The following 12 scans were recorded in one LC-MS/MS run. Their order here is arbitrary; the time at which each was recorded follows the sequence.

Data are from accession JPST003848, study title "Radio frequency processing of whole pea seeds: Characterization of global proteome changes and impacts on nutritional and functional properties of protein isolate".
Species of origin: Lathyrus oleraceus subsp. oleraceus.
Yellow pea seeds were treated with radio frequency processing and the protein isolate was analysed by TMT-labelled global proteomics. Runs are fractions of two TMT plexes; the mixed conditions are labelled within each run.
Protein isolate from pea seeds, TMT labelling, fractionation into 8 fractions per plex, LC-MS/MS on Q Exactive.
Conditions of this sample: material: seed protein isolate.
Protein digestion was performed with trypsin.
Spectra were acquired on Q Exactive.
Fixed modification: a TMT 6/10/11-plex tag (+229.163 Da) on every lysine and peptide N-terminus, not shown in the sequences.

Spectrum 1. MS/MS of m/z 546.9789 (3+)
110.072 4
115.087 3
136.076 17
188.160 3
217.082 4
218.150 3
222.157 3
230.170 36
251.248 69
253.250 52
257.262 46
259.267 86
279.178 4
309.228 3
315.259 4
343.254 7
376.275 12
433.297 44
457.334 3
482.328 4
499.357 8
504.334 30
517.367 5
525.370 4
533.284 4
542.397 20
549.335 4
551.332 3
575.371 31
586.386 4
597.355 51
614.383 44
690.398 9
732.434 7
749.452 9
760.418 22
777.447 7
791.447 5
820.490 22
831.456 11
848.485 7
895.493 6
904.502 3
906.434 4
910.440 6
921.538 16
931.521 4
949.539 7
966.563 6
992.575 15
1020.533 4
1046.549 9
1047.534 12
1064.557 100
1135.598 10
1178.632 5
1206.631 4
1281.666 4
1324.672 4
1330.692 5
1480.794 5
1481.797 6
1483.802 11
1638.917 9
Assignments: y(1) +K (376.275) | y(2) +G (433.297) | y(3) +A (504.334) | y(4) +A (575.371) | y(5) +D (690.398) | y(6) +T (791.447) | b(1) +I (343.254) | b(2) +R (499.357) | b(3) +D (614.383) | b(4) +Y (777.447) | b(5) +A (848.485) | b(6) +T (949.539) | b(7) +D (1064.557) | b(8) +A (1135.598) | b(9) +A (1206.631) | b(2)-NH3 (482.328) | b(3)-NH3 (597.355) | b(4)-NH3 (760.418) | b(5)-NH3 (831.456) | b(6)-H2O (931.521) | b(7)-H2O (1046.549) | b(7)-NH3 (1047.534) | a(1) (315.259) | a(3) (586.386) | a(4) (749.452) | a(5) (820.490) | a(6) (921.538) | a(9) (1178.632) | precursor (1638.917) | int TD (217.082) | imm Y (136.076) | cleaved tag (230.170)
Possible sequences:
1. IRDYATDAAGK [99%]
RT: 36.9 min

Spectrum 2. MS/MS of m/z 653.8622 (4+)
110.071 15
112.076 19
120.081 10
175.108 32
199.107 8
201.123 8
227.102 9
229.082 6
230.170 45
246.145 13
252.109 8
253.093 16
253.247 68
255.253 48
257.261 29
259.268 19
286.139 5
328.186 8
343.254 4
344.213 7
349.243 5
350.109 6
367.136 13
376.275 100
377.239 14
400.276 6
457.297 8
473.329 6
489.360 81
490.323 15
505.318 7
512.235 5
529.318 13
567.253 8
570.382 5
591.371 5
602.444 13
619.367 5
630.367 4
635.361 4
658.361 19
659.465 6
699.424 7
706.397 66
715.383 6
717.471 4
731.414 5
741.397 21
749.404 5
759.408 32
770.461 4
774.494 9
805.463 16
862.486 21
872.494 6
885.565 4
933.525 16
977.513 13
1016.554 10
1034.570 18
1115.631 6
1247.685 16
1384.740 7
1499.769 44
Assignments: y(1) +K (376.275) | y(2) +L (489.360) | y(3) +L (602.444) | y(4) +D (717.471) | y(5) +G (774.494) | b(1) +F (377.239) | b(2) +I (490.323) | b(3) +T (591.371) | b(4) +D (706.397) | b(5) +V (805.463) | b(6) +G (862.486) | b(7) +A (933.525) | b(8) +T (1034.570) | b(10) +VN (1247.685) | b(11) +H (1384.740) | b(12) +D (1499.769) | b(8)-H2O (1016.554) | b(9)-H2O (1115.631) | a(1) (349.243) | int PE-CO (199.107) | int TV (201.123) | int PE (227.102) | int NH (252.109) | int HD (253.093) | int IGD (286.139) | int NHD (367.136) | int PEIGD (512.235) | imm H (110.071) | imm F (120.081) | cleaved tag (230.170)
Possible sequences:
1. FITDVGATVNHDPEIGDLLK [99%]
RT: 75.1 min

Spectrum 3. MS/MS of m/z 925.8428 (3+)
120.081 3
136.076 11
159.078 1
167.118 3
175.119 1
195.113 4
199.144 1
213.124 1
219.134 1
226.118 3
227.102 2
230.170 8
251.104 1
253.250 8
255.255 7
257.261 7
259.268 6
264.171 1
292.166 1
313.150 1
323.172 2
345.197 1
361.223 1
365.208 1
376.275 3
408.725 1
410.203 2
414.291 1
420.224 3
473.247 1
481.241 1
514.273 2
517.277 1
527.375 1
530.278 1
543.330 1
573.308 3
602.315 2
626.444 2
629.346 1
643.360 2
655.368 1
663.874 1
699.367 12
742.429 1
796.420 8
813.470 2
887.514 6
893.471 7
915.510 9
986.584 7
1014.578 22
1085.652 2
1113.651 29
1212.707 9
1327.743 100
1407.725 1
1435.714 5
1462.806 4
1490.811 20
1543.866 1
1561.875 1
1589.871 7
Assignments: y(2) +SL (219.134) | y(6) (602.315) | y(7) +P (699.367) | y(8) +P (796.420) | y(9) +P (893.471) | b(1) +D (345.197) | b(4)++ +RVE (365.208) | b(5)++ +S (408.725) | b(6) +V (915.510) | b(7) +V (1014.578) | b(8) +V (1113.651) | b(9) +V (1212.707) | b(10) +D (1327.743) | b(11) +Y (1490.811) | b(12) +V (1589.871) | b(10)-H2O++ (655.368) | a(6) (887.514) | a(7) (986.584) | a(8) (1085.652) | a(11) (1462.806) | a(12) (1561.875) | int SA (159.078) | int PP-CO (167.118) | int PP (195.113) | int VV (199.144) | int PQ (226.118) | int PPP (292.166) | int PQS (313.150) | int PPQ (323.172) | int PPQS (410.203) | int PPPQ (420.224) | int PPQSA (481.241) | int PPPPQ (517.277) | imm Y (136.076) | cleaved tag (230.170)
Possible sequences:
1. DRVESVVVVDYVVPPPPPPQSASL [99%]
RT: 77.3 min

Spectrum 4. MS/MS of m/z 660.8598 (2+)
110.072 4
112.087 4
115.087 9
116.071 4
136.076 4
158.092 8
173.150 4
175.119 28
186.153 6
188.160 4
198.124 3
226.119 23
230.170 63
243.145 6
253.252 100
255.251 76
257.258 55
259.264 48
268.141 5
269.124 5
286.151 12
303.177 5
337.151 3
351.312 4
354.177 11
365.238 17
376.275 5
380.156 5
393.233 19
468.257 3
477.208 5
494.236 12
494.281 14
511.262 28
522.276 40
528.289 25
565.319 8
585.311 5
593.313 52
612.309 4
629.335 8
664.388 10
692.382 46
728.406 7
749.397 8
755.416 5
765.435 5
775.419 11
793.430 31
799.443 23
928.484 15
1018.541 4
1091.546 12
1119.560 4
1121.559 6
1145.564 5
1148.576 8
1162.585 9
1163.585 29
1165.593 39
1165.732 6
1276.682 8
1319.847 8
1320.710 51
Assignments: y(1) +R (175.119) | y(2) +Q (303.177) | y(4) +PQ (528.289) | y(5) +T (629.335) | y(6) +V (728.406) | y(7) +A (799.443) | y(8) +E (928.484) | b(1) +Y (393.233) | b(2) +E (522.276) | b(3) +A (593.313) | b(4) +V (692.382) | b(5) +T (793.430) | b(7) +PQ (1018.541) | y(1)-NH3 (158.092) | y(2)-NH3 (286.151) | y(4)-NH3 (511.262) | y(5)-NH3 (612.309) | b(5)-H2O (775.419) | a(1) (365.238) | a(2) (494.281) | a(3) (565.319) | a(4) (664.388) | a(5) (765.435) | precursor (1320.710) | int PQQ (354.177) | imm R-NH3 (112.087) | imm Y (136.076) | cleaved tag (230.170)
Possible sequences:
1. YEAVTPQQR [99%]
RT: 29.9 min

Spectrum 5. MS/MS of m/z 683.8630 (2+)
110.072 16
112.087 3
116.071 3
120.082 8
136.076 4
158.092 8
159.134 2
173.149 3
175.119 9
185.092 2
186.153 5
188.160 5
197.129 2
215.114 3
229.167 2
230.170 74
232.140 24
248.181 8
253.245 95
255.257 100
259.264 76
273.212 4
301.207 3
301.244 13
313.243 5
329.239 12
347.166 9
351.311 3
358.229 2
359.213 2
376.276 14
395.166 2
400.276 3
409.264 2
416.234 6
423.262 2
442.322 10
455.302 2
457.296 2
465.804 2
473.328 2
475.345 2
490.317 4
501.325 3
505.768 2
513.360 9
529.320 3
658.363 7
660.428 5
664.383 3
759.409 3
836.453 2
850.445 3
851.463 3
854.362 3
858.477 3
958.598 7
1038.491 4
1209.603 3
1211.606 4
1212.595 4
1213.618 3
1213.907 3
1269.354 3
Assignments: y(1) +R (175.119) | y(2) +G (232.140) | y(3) +D (347.166) | y(8) (854.362) | y(10) +LA (1038.491) | b(1) +V (329.239) | b(2) +L (442.322) | b(3) +A (513.360) | b(4) +F (660.428) | y(1)-NH3 (158.092) | y(2)-NH3 (215.114) | a(1) (301.244) | imm R-NH3 (112.087) | imm F (120.082) | cleaved tag (230.170)
Possible sequences:
1. VLAFTGSDDGR [99%]
RT: 49.7 min

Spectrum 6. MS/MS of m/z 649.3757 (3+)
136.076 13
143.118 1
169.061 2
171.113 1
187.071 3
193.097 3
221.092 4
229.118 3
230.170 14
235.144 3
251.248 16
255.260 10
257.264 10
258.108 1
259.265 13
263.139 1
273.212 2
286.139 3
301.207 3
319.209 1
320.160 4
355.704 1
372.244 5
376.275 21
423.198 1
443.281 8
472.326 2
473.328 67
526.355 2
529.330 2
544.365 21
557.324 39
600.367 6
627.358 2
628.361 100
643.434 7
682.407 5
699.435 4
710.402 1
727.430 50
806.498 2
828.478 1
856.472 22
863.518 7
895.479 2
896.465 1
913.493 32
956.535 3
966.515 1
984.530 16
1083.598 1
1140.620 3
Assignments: y(1) +K (376.275) | y(2) +P (473.328) | y(3) +A (544.365) | y(4) +V (643.434) | y(5) +Y (806.498) | y(6) +G (863.518) | b(1) +A (301.207) | b(2) +A (372.244) | b(3) +A (443.281) | b(4) +N (557.324) | b(5) +A (628.361) | b(6) +V (727.430) | b(7) +E (856.472) | b(8) +G (913.493) | b(9) +A (984.530) | b(10) +V (1083.598) | b(11) +G (1140.620) | y(3)-H2O (526.355) | b(6)-NH3 (710.402) | b(8)-H2O (895.479) | b(8)-NH3 (896.465) | b(9)-H2O (966.515) | a(1) (273.212) | a(4) (529.330) | a(5) (600.367) | a(6) (699.435) | a(7) (828.478) | a(9) (956.535) | int AV-CO (143.118) | int EG-H2O (169.061) | int AV (171.113) | int EG (187.071) | int GY-CO (193.097) | int GY (221.092) | int VE (229.118) | int YV-CO (235.144) | int EGA (258.108) | int YV (263.139) | int VEG (286.139) | int VGY (320.160) | imm Y (136.076) | cleaved tag (230.170)
Possible sequences:
1. AAANAVEGAVGYVAPK [99%]
RT: 57.1 min

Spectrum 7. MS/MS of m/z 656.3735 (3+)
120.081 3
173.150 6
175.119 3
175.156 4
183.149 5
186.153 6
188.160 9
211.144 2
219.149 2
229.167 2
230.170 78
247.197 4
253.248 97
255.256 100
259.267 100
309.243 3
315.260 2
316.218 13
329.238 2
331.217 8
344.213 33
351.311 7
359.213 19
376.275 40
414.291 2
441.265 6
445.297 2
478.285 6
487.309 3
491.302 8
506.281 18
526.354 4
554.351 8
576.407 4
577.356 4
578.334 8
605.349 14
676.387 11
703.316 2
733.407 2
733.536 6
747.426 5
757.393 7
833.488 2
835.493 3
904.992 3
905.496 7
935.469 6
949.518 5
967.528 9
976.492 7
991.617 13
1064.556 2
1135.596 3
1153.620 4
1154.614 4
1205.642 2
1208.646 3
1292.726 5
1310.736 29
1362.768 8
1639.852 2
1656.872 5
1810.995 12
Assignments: y(1) +K (376.275) | y(2) +K (733.536) | y(4) +EE (991.617) | y(8) (1362.768) | b(1) +E (359.213) | b(2) +F (506.281) | b(3) +V (605.349) | b(4) +A (676.387) | b(5) +A (747.426) | b(7) +ND (976.492) | y(4)-H2O++ (487.309) | a(1) (331.217) | a(2) (478.285) | a(3) (577.356) | imm F (120.081) | cleaved tag (230.170)
Possible sequences:
1. EFVAANDEEKK [99%]
RT: 38.9 min

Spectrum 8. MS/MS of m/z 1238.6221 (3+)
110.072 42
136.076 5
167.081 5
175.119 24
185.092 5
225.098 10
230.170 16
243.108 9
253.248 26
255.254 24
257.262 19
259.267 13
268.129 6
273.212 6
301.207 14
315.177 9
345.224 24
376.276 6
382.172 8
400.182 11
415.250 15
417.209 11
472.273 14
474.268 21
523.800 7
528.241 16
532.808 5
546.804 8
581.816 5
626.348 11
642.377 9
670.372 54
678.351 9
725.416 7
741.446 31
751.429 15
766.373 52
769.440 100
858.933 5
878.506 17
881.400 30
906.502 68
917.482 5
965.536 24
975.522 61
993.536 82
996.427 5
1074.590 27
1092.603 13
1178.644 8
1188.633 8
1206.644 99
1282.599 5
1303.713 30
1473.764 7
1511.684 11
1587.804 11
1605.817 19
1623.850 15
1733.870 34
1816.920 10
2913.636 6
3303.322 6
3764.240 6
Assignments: y(1) +R (175.119) | y(3) +GL (345.224) | y(4) +E (474.268) | y(6) +YE (766.373) | y(7) +D (881.400) | y(8) +D (996.427) | y(13) (1511.684) | b(1) +A (301.207) | b(2) +N (415.250) | b(3) +G (472.273) | b(5) +PT (670.372) | b(6) +V (769.440) | b(7) +H (906.502) | b(8) +S (993.536) | b(9) +V (1092.603) | b(9)++ (546.804) | b(10) +N (1206.644) | b(14) (1605.817) | b(15) +Q (1733.870) | b(6)-H2O (751.429) | b(8)-H2O (975.522) | b(9)-H2O (1074.590) | b(10)-H2O (1188.633) | b(13)-H2O (1473.764) | b(14)-H2O (1587.804) | b(15)-NH3++ (858.933) | a(1) (273.212) | a(5) (642.377) | a(6) (741.446) | a(7) (878.506) | a(8) (965.536) | a(10) (1178.644) | int PS-H2O (167.081) | int PS (185.092) | int HS (225.098) | int NQ (243.108) | int NPST (400.182) | int PSTNQ (528.241) | imm H (110.072) | imm Y (136.076) | cleaved tag (230.170)
Possible sequences:
1. ANGPTVHSVNPSTNQVIASVTEATLDDYEEGLR [99%]
RT: 73.9 min

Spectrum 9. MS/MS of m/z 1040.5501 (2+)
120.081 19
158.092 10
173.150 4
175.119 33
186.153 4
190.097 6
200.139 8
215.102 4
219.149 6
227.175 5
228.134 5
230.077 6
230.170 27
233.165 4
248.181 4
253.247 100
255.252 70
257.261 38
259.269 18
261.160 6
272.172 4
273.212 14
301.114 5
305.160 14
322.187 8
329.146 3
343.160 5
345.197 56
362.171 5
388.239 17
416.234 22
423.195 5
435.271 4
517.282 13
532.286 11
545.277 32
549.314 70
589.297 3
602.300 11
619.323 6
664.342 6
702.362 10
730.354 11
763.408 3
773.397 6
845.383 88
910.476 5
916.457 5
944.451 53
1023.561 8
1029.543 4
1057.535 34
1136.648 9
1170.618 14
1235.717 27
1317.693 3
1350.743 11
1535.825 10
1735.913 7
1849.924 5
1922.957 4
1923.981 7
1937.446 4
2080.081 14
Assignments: y(1) +R (175.119) | y(2) +F (322.187) | y(3) +I (435.271) | y(4) +N (549.314) | y(5) +D (664.342) | y(6) +V (763.408) | y(7) +F (910.476) | y(8) +L (1023.561) | y(9) +L (1136.648) | y(10) +V (1235.717) | y(11) +D (1350.743) | y(13) +GQ (1535.825) | y(15) +AE (1735.913) | b(1) +D (345.197) | b(2) +A (416.234) | b(3) +E (545.277) | b(4) +G (602.300) | b(5) +Q (730.354) | b(6) +D (845.383) | b(7) +V (944.451) | b(8) +L (1057.535) | b(9) +L (1170.618) | b(10) +F (1317.693) | y(1)-NH3 (158.092) | y(2)-NH3 (305.160) | y(4)-NH3 (532.286) | a(2) (388.239) | a(3) (517.282) | a(5) (702.362) | a(7) (916.457) | a(8) (1029.543) | precursor (2080.081) | int NI-CO (200.139) | int DV (215.102) | int LL (227.175) | int NI (228.134) | int DN (230.077) | int LF-CO (233.165) | int LF (261.160) | int GQD (301.114) | int VDN (329.146) | int QDV (343.160) | int FVD (362.171) | imm F (120.081) | cleaved tag (230.170)
Possible sequences:
1. DAEGQDVLLFVDNIFR [99%]
RT: 95.2 min

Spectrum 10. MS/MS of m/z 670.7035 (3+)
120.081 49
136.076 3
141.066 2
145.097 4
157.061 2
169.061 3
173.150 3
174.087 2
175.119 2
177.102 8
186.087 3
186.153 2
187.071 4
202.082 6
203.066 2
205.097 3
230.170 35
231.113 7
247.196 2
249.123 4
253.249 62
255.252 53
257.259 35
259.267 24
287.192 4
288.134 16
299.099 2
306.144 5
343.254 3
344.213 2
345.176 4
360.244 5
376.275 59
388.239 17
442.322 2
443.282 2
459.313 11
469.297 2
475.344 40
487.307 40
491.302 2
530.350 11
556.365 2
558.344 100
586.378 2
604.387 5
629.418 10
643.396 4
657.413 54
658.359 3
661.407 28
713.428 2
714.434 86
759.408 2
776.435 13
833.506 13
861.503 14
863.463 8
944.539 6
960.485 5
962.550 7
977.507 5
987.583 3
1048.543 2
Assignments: y(1) +K (376.275) | y(2) +V (475.344) | y(3) +E (604.387) | y(4) +G (661.407) | y(5) +D (776.435) | y(6) +S (863.463) | y(7) +N (977.507) | y(8) +A (1048.543) | b(1) +G (287.192) | b(2) +T (388.239) | b(3) +V (487.307) | b(4) +A (558.344) | b(5) +V (657.413) | b(6) +G (714.434) | b(7) +F (861.503) | b(8) +T (962.550) | y(3)-H2O (586.378) | y(4)-H2O (643.396) | y(5)-NH3 (759.408) | y(7)-NH3 (960.485) | b(3)-H2O (469.297) | b(8)-H2O (944.539) | a(2) (360.244) | a(3) (459.313) | a(4) (530.350) | a(5) (629.418) | a(7) (833.506) | int GE-H2O (169.061) | int NS-CO (174.087) | int GF-CO (177.102) | int AN (186.087) | int GE (187.071) | int NS (202.082) | int SD (203.066) | int GF (205.097) | int FT-H2O (231.113) | int FT (249.123) | int GFT-H2O (288.134) | int GFT (306.144) | imm F (120.081) | cleaved tag (230.170)
Possible sequences:
1. GTVAVGFTANSDGEVK [99%]
RT: 51.7 min

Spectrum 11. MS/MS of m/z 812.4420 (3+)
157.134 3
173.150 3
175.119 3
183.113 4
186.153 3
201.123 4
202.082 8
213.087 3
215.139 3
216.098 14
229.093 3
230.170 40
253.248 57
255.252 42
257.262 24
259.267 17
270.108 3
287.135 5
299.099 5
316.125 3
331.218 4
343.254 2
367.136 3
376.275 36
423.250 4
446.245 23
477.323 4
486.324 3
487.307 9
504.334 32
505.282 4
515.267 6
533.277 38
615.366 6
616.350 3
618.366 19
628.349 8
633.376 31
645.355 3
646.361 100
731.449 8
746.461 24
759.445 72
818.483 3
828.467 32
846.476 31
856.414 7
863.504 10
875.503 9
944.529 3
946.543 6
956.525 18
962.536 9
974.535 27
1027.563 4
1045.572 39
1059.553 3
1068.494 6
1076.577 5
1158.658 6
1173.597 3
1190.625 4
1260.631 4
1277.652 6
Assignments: y(1) +K (376.275) | y(2) +Q (504.334) | y(3) +E (633.376) | y(4) +L (746.461) | y(5) +E (875.503) | y(6) +S (962.536) | y(7) +N (1076.577) | y(8) +N (1190.625) | y(9) +S (1277.652) | b(1) +T (331.218) | b(2) +D (446.245) | b(3) +S (533.277) | b(4) +L (646.361) | b(5) +L (759.445) | b(6) +S (846.476) | b(7) +Q (974.535) | b(8) +A (1045.572) | b(9) +L (1158.658) | y(2)-H2O (486.324) | y(2)-NH3 (487.307) | y(3)-H2O (615.366) | y(3)-NH3 (616.350) | y(6)-H2O (944.529) | y(7)-NH3 (1059.553) | y(8)-NH3 (1173.597) | y(9)-NH3 (1260.631) | b(3)-H2O (515.267) | b(4)-H2O (628.349) | b(6)-H2O (828.467) | b(7)-H2O (956.525) | b(8)-H2O (1027.563) | a(3) (505.282) | a(4) (618.366) | a(5) (731.449) | a(6) (818.483) | a(7) (946.543) | int SL-H2O (183.113) | int SL (201.123) | int SN (202.082) | int SQ (216.098) | int NN (229.093) | int SQA (287.135) | int SNN (316.125) | cleaved tag (230.170)
Possible sequences:
1. TDSLLSQALSNNSELEQK [99%]
RT: 66.4 min

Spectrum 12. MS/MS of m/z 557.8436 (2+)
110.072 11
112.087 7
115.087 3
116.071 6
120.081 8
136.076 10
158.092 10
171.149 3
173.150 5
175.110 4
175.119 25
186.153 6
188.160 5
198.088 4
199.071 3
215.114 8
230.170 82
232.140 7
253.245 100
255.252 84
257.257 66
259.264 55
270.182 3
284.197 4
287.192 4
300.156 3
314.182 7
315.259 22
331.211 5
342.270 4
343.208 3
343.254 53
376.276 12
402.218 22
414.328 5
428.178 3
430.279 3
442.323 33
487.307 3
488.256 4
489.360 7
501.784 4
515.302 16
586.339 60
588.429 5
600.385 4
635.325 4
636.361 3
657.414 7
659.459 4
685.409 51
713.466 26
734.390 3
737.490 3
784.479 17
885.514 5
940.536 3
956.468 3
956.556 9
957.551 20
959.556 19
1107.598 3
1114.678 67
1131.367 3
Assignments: y(1) +R (175.119) | y(2) +G (232.140) | y(3) +V (331.211) | y(4) +V (430.279) | y(6) +AV (600.385) | y(7) +L (713.466) | b(1) +G (287.192) | b(2) +D (402.218) | b(3) +L (515.302) | b(4) +A (586.339) | b(5) +V (685.409) | b(6) +V (784.479) | y(1)-NH3 (158.092) | y(2)-NH3 (215.114) | y(3)-NH3 (314.182) | a(3) (487.307) | a(5) (657.414) | precursor (1114.678) | int AVV (270.182) | int LAV (284.197) | int DLA (300.156) | imm R-NH3 (112.087) | cleaved tag (230.170)
Possible sequences:
1. GDLAVVVGR [99%]
RT: 47.0 min